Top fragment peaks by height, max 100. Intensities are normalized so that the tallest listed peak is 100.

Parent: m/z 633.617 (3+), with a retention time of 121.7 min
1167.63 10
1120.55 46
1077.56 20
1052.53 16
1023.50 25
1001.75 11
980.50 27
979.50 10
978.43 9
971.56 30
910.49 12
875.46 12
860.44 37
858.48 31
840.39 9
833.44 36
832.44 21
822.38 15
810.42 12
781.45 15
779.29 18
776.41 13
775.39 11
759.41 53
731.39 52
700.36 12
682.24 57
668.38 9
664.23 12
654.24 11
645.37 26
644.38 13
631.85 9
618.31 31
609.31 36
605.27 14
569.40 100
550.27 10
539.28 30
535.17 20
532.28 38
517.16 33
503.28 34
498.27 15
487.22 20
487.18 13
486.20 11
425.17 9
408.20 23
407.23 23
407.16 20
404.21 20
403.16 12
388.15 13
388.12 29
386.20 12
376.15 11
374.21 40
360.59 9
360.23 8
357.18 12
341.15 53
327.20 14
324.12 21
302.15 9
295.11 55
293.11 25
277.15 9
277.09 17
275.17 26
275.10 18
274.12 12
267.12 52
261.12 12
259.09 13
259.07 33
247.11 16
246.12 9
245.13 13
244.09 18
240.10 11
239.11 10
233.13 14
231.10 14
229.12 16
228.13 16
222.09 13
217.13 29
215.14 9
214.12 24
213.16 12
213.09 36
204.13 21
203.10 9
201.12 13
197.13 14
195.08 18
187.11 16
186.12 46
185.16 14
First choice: EM[Oxidation]EEFPPYELDVEAGK - secure
PTMs: oxidation on M2
Formula: C84H123N17O31S
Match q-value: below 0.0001
Source protein: L-cysteine S-thiosulfotransferase subunit SoxA (soxA, Q8KDM7)
Organism: Chlorobaculum tepidum
Stretches of unproven order: E1-M2, G15-K16
Peak labels: 186.12 [y2-H2O], 187.11 [y2-NH3], 204.13 [y2], 213.09 [b2-CH4SO], 259.07 [b2-H2O], 275.17 [y3], 277.09 [b2], 357.18 [int(VEAG)], 386.20 [y4-H2O], 388.12 [b3-H2O], 404.21 [y4], 487.22 [int(PPYE)], 503.28 [y5], 517.16 [b4-H2O], 535.17 [b4], 609.31 [y11^2], 618.31 [y6], 654.24 [a5], 664.23 [b5-H2O], 682.24 [b5], 731.39 [y7], 779.29 [b6], 860.44 [y8], 1023.50 [y9], 1120.55 [y10]

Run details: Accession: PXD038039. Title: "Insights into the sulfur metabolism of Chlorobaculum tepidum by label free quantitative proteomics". The sample was taken from Chlorobaculum tepidum TLS. Conditions of this sample: material: whole cell lysate; time: 20 hours post incubation. Protease for the digest: trypsin. The method of fragmentation was HCD.